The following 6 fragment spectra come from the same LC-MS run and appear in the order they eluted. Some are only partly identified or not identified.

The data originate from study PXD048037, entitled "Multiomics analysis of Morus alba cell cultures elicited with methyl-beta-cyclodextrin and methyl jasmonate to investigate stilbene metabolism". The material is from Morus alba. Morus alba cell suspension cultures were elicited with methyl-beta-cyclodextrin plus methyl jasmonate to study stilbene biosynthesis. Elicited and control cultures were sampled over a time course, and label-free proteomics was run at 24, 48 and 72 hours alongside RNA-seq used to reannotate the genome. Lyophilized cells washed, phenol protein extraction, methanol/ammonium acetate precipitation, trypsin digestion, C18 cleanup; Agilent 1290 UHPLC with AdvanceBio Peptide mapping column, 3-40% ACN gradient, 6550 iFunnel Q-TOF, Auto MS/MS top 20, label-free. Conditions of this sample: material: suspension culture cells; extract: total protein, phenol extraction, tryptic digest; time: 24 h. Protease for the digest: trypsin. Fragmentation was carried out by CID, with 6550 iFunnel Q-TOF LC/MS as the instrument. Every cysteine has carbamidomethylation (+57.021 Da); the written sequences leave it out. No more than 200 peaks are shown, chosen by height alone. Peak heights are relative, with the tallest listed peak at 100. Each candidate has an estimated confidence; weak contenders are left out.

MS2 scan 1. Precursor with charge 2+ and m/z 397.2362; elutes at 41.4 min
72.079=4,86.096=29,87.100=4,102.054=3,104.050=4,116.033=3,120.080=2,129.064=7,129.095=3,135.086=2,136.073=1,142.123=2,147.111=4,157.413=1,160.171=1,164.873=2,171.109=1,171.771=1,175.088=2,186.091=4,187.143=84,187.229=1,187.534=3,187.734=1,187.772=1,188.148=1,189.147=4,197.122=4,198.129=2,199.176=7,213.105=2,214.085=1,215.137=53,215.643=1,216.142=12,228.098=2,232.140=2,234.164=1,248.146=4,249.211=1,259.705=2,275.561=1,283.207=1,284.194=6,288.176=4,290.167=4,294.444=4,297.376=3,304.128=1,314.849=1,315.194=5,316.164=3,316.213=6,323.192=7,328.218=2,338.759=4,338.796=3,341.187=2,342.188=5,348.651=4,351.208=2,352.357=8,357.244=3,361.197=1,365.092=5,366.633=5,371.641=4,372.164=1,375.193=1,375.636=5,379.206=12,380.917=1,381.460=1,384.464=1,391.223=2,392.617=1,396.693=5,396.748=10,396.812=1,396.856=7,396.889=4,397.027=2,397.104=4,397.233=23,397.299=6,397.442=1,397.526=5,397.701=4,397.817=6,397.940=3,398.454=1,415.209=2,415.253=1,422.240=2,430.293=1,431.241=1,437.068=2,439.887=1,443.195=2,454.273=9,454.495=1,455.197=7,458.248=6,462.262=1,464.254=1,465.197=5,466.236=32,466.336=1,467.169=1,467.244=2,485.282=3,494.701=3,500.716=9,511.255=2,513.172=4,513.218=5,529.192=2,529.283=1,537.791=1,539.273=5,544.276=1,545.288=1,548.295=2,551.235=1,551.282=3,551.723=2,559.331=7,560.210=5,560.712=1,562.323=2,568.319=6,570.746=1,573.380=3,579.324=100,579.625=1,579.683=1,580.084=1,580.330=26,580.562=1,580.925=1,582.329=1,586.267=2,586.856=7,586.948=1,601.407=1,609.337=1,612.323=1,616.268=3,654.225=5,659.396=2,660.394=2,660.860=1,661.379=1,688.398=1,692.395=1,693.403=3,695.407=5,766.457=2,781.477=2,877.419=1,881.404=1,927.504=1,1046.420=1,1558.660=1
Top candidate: TIISGFR
Match confidence: 0.45
Ions assigned: y3+ +GFR = 379.206; y4+ +S = 466.236; y5+ +I = 579.324; y5++ = 290.167; y6+ +I = 692.395; b2+ +TI = 215.137; b3+ +I = 328.218; b4+ +S = 415.253; y3-H2O+ = 361.197; b5-H2O+ = 454.273; a2+ = 187.143; imm. L/I = 86.096; imm. F = 120.080; imm. L/I isotope = 87.100; b2+ isotope = 216.142; y4+ isotope = 467.244

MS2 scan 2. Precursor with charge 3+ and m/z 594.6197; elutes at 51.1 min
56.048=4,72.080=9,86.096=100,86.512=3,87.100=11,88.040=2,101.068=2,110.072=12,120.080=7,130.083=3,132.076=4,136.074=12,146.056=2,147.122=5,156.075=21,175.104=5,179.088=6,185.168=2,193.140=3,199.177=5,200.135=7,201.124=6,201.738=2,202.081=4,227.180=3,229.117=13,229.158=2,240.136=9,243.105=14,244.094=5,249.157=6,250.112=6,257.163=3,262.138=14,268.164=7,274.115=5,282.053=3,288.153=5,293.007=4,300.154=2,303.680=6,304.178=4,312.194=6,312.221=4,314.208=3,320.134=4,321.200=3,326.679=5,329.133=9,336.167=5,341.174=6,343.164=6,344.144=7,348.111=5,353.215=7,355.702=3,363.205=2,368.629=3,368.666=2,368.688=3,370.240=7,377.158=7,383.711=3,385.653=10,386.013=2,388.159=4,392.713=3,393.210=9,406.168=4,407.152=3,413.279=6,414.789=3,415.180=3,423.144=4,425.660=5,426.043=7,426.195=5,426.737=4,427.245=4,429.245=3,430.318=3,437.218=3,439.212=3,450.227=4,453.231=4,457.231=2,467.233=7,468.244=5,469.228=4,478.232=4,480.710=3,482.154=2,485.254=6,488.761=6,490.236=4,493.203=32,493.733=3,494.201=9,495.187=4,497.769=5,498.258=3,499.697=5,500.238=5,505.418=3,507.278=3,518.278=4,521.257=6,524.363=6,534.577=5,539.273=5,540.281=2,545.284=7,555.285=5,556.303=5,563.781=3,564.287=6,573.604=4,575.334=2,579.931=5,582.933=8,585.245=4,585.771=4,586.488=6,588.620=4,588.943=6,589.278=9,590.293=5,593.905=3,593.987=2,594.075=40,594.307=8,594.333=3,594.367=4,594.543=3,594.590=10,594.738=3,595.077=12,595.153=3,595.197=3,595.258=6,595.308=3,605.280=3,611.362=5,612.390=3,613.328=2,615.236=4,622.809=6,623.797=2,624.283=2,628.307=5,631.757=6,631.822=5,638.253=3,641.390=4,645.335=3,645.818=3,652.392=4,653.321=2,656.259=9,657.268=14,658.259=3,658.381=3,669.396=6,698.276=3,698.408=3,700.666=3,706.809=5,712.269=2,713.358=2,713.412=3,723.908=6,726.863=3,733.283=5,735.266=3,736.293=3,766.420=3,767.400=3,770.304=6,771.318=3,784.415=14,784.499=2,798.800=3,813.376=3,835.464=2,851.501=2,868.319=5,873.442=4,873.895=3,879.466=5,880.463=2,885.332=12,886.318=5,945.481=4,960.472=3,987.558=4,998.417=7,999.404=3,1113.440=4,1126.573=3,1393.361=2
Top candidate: unidentified

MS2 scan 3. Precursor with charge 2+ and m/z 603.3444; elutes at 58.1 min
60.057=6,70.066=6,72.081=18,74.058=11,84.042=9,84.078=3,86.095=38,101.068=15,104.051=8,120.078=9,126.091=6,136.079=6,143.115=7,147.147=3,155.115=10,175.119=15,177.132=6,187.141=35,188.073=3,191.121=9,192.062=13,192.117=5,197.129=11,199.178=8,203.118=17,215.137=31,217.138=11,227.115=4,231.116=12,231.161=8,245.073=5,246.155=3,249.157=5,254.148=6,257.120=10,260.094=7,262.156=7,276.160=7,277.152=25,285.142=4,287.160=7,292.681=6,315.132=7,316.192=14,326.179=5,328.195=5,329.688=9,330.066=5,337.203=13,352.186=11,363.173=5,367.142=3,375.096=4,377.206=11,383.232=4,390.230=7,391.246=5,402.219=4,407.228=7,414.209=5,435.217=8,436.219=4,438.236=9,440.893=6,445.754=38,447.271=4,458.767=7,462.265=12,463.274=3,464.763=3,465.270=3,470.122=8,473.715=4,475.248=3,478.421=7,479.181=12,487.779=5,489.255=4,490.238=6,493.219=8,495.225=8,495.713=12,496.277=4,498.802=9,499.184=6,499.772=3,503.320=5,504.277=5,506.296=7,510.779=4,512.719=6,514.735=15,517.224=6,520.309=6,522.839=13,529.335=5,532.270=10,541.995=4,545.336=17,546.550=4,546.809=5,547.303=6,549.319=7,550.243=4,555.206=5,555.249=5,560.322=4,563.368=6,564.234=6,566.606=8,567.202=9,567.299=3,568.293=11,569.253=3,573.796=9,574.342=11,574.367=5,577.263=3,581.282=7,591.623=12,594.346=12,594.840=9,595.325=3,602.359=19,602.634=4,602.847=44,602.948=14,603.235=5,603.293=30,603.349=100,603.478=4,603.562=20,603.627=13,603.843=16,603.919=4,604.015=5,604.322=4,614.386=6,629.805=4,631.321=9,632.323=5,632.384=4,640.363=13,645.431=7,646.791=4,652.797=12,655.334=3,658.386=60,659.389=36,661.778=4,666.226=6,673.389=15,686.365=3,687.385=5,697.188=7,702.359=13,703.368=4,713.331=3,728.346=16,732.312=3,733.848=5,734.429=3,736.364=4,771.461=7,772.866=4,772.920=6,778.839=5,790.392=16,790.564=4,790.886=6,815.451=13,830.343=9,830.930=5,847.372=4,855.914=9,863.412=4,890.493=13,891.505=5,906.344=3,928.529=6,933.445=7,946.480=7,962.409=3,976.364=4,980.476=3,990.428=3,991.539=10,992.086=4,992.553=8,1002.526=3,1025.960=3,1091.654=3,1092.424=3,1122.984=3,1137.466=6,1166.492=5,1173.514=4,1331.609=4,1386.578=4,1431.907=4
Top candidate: LYLLAVGHYR at M+1
Match confidence: 0.80
Ions assigned: y1+ +R = 175.119; y4+ +GHY = 532.270; y5+ +V = 631.321; y6+ +A = 702.359; y7+ +L = 815.451; y8+ +L = 928.529; y8++ = 464.763; b2+ +LY = 277.152; b3+ +L = 390.230; b4+ +L = 503.320; a2+ = 249.157; imm. V = 72.081; imm. L/I = 86.095; y5+ isotope = 632.323; y6+ isotope = 703.368

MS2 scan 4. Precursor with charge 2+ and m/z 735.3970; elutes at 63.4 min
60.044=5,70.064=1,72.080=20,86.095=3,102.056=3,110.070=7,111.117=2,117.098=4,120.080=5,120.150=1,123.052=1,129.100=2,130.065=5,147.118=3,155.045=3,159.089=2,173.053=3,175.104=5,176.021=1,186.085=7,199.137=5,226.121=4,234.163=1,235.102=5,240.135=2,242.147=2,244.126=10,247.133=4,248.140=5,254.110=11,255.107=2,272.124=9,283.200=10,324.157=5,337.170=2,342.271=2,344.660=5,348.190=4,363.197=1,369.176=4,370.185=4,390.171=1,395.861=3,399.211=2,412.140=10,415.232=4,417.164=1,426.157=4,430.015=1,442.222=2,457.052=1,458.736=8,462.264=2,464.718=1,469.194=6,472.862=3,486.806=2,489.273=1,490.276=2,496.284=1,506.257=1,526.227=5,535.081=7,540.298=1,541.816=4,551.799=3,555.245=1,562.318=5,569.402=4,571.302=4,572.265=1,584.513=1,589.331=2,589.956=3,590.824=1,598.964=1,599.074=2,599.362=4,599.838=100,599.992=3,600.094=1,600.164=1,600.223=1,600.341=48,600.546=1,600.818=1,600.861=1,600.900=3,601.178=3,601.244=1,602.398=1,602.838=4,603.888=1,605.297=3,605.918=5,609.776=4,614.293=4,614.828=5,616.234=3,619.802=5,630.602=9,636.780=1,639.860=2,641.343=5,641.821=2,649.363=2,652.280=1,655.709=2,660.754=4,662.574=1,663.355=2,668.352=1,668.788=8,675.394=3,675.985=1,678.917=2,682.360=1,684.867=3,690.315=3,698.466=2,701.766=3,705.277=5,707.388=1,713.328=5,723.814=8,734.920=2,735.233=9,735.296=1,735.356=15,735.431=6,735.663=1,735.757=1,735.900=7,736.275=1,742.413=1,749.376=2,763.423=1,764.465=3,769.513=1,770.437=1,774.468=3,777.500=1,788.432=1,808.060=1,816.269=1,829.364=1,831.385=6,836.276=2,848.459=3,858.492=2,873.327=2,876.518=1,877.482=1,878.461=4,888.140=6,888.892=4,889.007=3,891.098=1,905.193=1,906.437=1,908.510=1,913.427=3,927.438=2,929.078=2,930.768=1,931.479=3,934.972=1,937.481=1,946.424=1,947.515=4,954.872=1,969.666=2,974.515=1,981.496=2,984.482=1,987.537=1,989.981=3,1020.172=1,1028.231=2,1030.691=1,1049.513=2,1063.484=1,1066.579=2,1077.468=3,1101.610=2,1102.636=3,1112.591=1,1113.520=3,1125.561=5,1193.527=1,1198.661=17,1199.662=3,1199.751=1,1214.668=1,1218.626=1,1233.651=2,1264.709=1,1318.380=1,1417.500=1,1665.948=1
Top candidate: [Formyl]-GSVPPETVLQTVSK
Match confidence: 0.35
Ions assigned: y5+ = 562.318; y6+ +L = 675.394; y7+ +V = 774.468; y10+ +PET = 1101.610; y11+ +P = 1198.661; y11++ = 599.838; y12++ +V = 649.363; b2+ +[Formyl]-GS = 173.053; b3+ +V = 272.124; b4+ +P = 369.176; y8-NH3+ = 858.492; y9-NH3+ = 987.537; y11-H2O++ = 590.824; b2-H2O+ = 155.045; b3-H2O+ = 254.110; b12-H2O+ = 1218.626; a3+ = 244.126; PETVL internal = 540.298; imm. S = 60.044; imm. P = 70.064; imm. V = 72.080; imm. L/I = 86.095; imm. E = 102.056; y11+ isotope = 1199.662

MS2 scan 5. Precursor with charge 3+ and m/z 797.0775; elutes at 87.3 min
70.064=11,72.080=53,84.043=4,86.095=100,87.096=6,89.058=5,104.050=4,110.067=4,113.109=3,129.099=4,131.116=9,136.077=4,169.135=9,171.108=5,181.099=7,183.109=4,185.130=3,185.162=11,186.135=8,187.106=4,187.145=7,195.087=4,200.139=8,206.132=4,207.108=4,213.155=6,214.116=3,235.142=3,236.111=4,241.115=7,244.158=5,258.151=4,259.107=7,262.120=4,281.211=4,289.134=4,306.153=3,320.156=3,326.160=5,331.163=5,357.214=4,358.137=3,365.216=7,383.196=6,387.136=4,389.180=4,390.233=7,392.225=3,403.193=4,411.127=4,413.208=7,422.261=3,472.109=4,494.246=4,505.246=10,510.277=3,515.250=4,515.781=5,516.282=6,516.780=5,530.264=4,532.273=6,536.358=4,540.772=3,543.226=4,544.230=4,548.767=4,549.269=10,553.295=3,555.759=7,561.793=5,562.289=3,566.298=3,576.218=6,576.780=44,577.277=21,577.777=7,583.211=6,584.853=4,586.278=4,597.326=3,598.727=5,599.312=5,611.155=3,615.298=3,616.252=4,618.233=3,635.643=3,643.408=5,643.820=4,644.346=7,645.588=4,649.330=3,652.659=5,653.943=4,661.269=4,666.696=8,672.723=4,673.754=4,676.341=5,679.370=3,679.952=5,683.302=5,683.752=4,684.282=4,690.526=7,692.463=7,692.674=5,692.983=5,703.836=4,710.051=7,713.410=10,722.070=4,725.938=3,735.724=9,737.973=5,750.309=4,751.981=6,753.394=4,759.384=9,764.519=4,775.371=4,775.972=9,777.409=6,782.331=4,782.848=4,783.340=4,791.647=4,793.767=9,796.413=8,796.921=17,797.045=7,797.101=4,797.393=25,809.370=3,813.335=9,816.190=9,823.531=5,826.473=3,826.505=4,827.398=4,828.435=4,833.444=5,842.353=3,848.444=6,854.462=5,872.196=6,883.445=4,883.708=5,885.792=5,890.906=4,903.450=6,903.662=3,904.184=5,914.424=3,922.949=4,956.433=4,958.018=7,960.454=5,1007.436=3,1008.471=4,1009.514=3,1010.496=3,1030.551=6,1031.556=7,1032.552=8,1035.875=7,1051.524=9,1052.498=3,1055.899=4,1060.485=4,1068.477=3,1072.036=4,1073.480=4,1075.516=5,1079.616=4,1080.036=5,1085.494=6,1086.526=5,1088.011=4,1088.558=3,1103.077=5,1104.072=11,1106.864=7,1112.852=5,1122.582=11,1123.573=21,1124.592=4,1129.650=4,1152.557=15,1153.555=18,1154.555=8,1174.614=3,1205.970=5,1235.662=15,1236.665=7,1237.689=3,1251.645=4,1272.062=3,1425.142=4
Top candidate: VLTIHGSADDIIPVEDAFEFAK at M+2
Match confidence: 0.35
Ions assigned: y3+ +FAK = 365.216; y3++ = 183.109; y7+ = 827.398; y8+ +E = 956.433; y10+ +PV = 1152.557; y10++ = 576.780; b10++ = 505.246; b11+ +I = 1122.582; b11++ = 561.793; b12+ +I = 1235.662; y2-H2O+ = 200.139; y7-H2O+ = 809.370; a2+ = 185.162; precursor+++ = 796.413; imm. P = 70.064; imm. V = 72.080; imm. L/I = 86.095; y10++ isotope = 577.277; y10++ 2nd isotope = 577.777; y10+ isotope = 1153.555; y10+ 2nd isotope = 1154.555; b12+ isotope = 1236.665

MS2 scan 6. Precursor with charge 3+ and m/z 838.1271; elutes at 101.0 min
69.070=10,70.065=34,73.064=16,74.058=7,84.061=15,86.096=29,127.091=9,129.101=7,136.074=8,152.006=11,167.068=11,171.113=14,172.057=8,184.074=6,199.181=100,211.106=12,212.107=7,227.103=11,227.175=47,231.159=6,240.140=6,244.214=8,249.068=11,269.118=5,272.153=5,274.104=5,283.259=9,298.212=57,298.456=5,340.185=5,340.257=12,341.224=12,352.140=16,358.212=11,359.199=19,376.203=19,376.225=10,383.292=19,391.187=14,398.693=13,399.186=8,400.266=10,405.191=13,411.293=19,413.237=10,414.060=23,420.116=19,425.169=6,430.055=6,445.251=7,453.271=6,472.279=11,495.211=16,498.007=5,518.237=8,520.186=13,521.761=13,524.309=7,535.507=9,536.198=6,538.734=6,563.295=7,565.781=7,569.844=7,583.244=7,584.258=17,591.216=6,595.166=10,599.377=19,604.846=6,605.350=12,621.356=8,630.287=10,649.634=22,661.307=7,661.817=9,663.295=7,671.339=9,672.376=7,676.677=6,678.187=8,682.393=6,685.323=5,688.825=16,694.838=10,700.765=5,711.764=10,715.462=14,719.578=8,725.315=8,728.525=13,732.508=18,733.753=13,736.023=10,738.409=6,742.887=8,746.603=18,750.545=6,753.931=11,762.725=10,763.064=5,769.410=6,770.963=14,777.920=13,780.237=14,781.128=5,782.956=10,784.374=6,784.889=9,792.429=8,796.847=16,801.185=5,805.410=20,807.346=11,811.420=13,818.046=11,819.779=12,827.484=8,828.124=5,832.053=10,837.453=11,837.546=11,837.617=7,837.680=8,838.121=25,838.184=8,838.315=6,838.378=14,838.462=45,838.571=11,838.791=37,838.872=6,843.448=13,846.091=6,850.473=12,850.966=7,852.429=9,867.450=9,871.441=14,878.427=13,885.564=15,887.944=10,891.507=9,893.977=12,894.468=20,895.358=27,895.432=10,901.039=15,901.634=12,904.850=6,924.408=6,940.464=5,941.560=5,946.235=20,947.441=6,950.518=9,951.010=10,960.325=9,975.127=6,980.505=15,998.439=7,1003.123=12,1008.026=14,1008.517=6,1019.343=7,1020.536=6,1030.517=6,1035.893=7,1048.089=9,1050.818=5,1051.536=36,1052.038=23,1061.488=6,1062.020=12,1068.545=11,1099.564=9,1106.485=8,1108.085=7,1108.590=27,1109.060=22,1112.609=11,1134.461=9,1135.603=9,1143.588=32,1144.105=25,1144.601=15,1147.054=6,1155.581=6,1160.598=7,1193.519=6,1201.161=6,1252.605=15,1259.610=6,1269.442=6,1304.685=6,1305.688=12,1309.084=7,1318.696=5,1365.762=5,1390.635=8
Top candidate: unassigned